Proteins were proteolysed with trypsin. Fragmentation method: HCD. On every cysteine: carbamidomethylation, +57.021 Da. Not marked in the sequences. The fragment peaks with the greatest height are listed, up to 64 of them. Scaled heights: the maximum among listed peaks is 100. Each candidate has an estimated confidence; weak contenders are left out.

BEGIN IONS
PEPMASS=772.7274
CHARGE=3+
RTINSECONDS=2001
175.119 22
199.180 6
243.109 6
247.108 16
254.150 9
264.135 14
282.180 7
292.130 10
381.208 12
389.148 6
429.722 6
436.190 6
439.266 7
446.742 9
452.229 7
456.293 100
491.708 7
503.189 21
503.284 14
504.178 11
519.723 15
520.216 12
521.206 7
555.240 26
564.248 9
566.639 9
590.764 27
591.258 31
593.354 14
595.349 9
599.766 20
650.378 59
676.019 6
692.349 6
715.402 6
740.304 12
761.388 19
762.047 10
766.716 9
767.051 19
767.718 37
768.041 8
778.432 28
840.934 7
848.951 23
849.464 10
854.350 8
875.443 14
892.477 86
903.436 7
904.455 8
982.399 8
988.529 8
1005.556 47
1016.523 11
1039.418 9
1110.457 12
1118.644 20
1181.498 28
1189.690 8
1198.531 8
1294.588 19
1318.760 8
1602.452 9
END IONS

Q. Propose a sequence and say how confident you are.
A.
  QYNDVHNQGAALLNQGHPAIR [very strong, 99%]

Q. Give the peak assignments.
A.
175.119,y1
456.293,y4
593.354,y5
650.378,y6
778.432,y7
892.477,y8
446.742,y8^2
1005.556,y9
503.284,y9^2
1118.644,y10
1189.690,y11
595.349,y11^2
848.951,y16^2
292.130,b2
521.206,b4
436.190,b7^2
564.248,b10^2
1198.531,b11
599.766,b11^2
439.266,y4-NH3
381.208,y7-NH3^2
875.443,y8-NH3
988.529,y9-NH3
389.148,b3-NH3
503.189,b4-H2O
504.178,b4-NH3
740.304,b6-NH3
854.350,b7-NH3
982.399,b8-NH3
491.708,b8-NH3^2
1039.418,b9-NH3
519.723,b9-H2O^2
520.216,b9-NH3^2
1110.457,b10-NH3
555.240,b10-H2O^2
1181.498,b11-NH3
590.764,b11-H2O^2
591.258,b11-NH3^2
1294.588,b12-NH3
264.135,a2
766.716,precursor-H2O^3
767.051,precursor-NH3^3
243.109,int NQ
282.180,int PAI

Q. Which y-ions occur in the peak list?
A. y1, y4, y5, y6, y7, y8, y9, y10, y11 and y16.

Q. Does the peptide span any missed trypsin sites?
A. The peptide contains none.